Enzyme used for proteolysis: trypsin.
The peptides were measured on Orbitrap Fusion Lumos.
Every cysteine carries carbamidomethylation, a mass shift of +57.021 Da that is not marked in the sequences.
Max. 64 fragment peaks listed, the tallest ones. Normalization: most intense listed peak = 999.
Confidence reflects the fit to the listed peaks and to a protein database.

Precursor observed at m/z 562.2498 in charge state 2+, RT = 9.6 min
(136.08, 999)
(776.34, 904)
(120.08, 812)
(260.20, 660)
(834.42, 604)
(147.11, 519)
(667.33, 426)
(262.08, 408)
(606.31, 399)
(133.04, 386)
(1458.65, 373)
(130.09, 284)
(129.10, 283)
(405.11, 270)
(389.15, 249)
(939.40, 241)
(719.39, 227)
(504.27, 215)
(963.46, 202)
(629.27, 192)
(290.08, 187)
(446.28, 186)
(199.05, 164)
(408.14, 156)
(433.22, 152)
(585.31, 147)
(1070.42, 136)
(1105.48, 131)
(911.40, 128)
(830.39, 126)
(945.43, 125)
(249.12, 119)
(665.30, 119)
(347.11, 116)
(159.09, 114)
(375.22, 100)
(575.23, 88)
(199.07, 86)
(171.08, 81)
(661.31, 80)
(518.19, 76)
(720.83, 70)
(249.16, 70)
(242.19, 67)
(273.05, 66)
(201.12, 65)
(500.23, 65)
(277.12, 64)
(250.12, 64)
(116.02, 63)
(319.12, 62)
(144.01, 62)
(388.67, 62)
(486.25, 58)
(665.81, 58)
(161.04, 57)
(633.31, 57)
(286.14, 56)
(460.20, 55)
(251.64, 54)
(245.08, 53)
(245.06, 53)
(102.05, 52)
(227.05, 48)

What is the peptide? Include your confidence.
CEDICWIK
Estimated confidence: very strong, 99%

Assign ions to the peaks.
102.05: immonium E, 129.10: y1-H2O, 130.09: y1-NH3, 133.04: a1, 147.11: y1, 159.09: immonium W, 242.19: y2-H2O, 260.20: y2, 262.08: a2, 290.08: b2, 389.15: int. DIC, 405.11: b3, 446.28: y3, 460.20: int. ICW, 518.19: b4, 575.23: int. DICW, 606.31: y4, 719.39: y5, 834.42: y6, 963.46: y7

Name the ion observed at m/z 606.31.
It is y4 at m/z 606.31: the last 4 residues (CWIK), charge 1+.

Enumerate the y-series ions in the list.
y1, y2, y3, y4, y5, y6 and y7.